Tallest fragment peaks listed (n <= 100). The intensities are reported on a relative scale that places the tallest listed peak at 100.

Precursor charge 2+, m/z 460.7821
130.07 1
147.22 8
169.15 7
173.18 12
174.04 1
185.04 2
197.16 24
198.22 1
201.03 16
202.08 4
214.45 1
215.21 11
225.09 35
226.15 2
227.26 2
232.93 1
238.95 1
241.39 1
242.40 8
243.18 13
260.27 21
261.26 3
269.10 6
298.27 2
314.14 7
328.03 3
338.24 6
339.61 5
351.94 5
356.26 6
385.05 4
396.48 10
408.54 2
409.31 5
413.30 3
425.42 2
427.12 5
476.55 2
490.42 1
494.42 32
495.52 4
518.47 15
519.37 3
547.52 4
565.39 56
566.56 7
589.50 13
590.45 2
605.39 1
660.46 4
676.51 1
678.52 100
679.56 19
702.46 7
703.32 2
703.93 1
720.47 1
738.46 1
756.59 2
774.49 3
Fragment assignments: 147.22 (y1 +K), 494.42 (y4 +PLH), 565.39 (y5 +A), 678.52 (y6 +L), 396.48 (y7(2+) +L), 243.18 (b2 +(+42.01)-SL), 356.26 (b3 +L), 774.49 (b7), 660.46 (y6-18), 225.09 (b2-18), 338.24 (b3-18), 409.31 (b4-18), 215.21 (a2), 495.52 (y4+i), 566.56 (y5+i), 679.56 (y6+i)
Plausible peptides:
1. (+42.01)-SLLAPLHK, favoured

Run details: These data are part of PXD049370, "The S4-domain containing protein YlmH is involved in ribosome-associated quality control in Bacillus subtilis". The biological source of the sample is Bacillus subtilis subsp. subtilis str. 168. Experimental condition: strain: 168; material: cells; medium: LB; extract: anti-FLAG affinity pull-down, in-gel tryptic digest. Proteins were subjected to digestion with trypsin. Spectra from Q Exactive Plus. The fragment scans are low resolution (about ±0.5 m/z).